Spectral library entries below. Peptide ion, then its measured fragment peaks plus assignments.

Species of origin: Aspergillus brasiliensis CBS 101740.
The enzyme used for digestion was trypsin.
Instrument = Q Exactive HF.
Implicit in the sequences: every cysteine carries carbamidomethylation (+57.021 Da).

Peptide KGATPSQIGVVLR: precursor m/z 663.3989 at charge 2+
96.108 6
101.071 8 immonium Q
107.744 7
116.070 5
120.081 6
121.698 5
129.102 35
130.127 5
157.510 5
159.427 6
175.119 22 y1
186.123 8 b2
257.159 9 b3
272.174 6
302.609 19
331.217 6
340.198 27 b4-H2O
358.209 13 b4
484.796 10 y9++
543.361 13 y5
582.318 6
631.557 4
641.383 5
654.392 15 p-H2O++
654.891 23 p-NH3++
656.451 7 y6
871.527 8 y8
968.588 100 y9
1069.635 13 y10
1070.622 6
1140.682 6 y11
1141.679 6 y11 iso1
1197.693 34 y12
Estimated confidence: 99%

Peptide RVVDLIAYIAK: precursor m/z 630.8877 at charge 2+
97.965 6
120.081 6
129.102 35 y1-H2O
130.086 18 y1-NH3
136.075 96 immonium Y
147.113 44 y1
173.128 7
186.451 5
200.139 13 y2-H2O
201.124 7 y2-NH3
218.149 72 y2
227.271 5
267.310 5
331.233 15 y3
348.724 14 b6++
384.241 24 b7++
465.777 5 b8++
470.272 23 b4
583.356 19 b5
622.370 6 p-NH3++
692.525 5
696.439 22 b6
739.480 6 a7
750.463 6
767.476 95 b7
791.500 9 y7
902.538 26 a8
913.507 7 b8-NH3
930.540 100 b8
1015.633 32 a9
1043.627 35 b9
1086.658 9 y10-H2O
1114.648 20 b10
Estimated confidence: 99%

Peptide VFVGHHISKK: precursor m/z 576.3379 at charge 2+
81.635 20
91.058 17
96.102 21
99.317 17
107.739 22
120.081 59 immonium F
121.626 19
129.102 47 y1-H2O
147.112 38 y1
175.119 23
216.135 18 int(SK)
219.149 100 a2
221.085 23
225.045 17
239.096 41
247.143 73 b2
285.010 30
341.737 17
355.068 91
453.268 17 y8++
526.804 22 y9++
567.330 17 p-H2O++
677.342 18 b6
806.458 41 y7
905.535 35 y8
Estimated confidence: 99%

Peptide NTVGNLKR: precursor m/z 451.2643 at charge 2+
70.848 11
72.081 33 immonium V
74.361 10
78.419 11
86.097 17 immonium L/I
107.740 14
129.102 24
143.081 19
171.076 20
173.128 12
175.118 35 y1
180.117 12
188.102 53 a2
198.086 16 b2-H2O
216.097 47 b2
394.243 17 y7++
587.363 100 y5
630.022 13
686.422 46 y6
Estimated confidence: 98%